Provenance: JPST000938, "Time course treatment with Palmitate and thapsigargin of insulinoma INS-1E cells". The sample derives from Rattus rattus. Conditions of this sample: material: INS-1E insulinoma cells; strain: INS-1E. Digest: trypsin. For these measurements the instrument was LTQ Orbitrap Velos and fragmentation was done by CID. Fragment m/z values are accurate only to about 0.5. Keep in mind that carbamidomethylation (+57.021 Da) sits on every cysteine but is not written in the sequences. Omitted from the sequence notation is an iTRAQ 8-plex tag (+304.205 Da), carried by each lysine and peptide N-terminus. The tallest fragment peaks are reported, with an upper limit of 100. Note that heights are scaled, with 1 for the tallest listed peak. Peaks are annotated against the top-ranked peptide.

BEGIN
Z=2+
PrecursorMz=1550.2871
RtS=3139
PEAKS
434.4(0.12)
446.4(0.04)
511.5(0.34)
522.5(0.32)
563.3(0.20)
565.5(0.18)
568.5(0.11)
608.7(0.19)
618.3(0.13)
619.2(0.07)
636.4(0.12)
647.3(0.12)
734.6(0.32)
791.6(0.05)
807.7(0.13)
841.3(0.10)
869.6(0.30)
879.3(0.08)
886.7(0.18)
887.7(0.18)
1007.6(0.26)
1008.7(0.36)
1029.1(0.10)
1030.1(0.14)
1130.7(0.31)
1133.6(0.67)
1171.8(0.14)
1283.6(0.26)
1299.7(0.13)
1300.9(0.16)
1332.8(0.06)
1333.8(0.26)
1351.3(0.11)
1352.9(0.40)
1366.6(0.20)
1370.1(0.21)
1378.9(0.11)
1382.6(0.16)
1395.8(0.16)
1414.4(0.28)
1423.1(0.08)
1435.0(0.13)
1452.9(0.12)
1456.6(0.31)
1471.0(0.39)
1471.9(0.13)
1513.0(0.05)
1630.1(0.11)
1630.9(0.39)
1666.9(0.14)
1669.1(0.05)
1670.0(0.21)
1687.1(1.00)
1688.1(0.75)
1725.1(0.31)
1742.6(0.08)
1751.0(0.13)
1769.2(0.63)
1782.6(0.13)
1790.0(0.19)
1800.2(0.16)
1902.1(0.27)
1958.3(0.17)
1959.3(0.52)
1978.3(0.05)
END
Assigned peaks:
511.5 → a2
734.6 → y6
869.6 → b5
1007.6 → y9
1171.8 → a8 or y22-H2O^2+
1300.9 → b9
1332.8 → y12
1395.8 → b10-H2O
1452.9 → b11-H2O
1471.0 → b11
1471.9 → b11 isotope
1630.1 → y15
1666.9 → b13
1669.1 → y16-H2O
1670.0 → y16-NH3
1687.1 → y16
1688.1 → y16 isotope
1751.0 → b14-NH3
1800.2 → y17
1958.3 → y19
1978.3 → b16
ID: SFSNECLGTIGPVTPLDASDFALDIR
Reliability: high
PTMs: only the fixed ones
Calculated monoisotopic mass: 3098.5537 Da
Precursor mass error: +1.9 ppm
Matched intensity: 36%
Bonds covered: 10 of 25
From protein: Peptidylglycine alpha-amidating monooxygenase (Pam, P14925)
Observed mass: 3098.560 Da
Residues whose order the peaks leave open: S1-E5, C6-L7, G8-T9, P12-V13, P15-L16, A18-D20, F21-R26